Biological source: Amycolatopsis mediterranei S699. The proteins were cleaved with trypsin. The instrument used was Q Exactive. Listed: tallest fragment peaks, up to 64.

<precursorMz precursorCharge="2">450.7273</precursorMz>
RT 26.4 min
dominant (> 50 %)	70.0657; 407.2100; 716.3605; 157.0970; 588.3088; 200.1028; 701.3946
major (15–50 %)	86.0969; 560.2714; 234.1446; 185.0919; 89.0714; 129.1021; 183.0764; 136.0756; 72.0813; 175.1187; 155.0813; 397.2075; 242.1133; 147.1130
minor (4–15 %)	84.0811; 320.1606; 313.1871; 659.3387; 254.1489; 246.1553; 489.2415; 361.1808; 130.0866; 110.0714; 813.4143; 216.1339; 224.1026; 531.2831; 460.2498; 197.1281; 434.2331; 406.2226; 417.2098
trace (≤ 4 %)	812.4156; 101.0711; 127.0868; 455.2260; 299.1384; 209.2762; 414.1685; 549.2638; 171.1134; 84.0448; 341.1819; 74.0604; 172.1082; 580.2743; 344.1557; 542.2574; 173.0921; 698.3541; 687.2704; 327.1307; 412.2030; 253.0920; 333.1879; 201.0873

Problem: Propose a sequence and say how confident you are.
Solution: SPGVYYSK
Match confidence: 99%
Competing matches: nothing close

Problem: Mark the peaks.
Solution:
P immonium 70.07
V immonium 72.08
K-NH3 immonium 84.08
int. PG-CO 127.09
y(1)-H2O 129.10
y(1)-NH3 130.09
Y immonium 136.08
y(1) 147.11
int. PG 155.08
a(2) 157.10
b(2) 185.09
y(2)-H2O 216.13
b(3)-H2O 224.10
y(2) 234.14
b(3) 242.11
int. PGV 254.15
int. YY-CO 299.14
int. GVY 320.16
int. YY 327.13
b(4) 341.18
y(3) 397.21
y(7)++ 407.21
int. YYS 414.17
int. PGVY 417.21
y(4)-H2O 542.26
y(4) 560.27
int. PGVYY 580.27
y(5) 659.34
y(6)-H2O 698.35
y(6) 716.36
y(7) 813.41
Likely interfering peptide: AQIGAVADR (2+, m/z 450.75): y(1) 175.12, b(2) 200.10, b(3) 313.19, y(3) 361.18, y(4) 460.25, y(6) 588.31, y(7) 701.39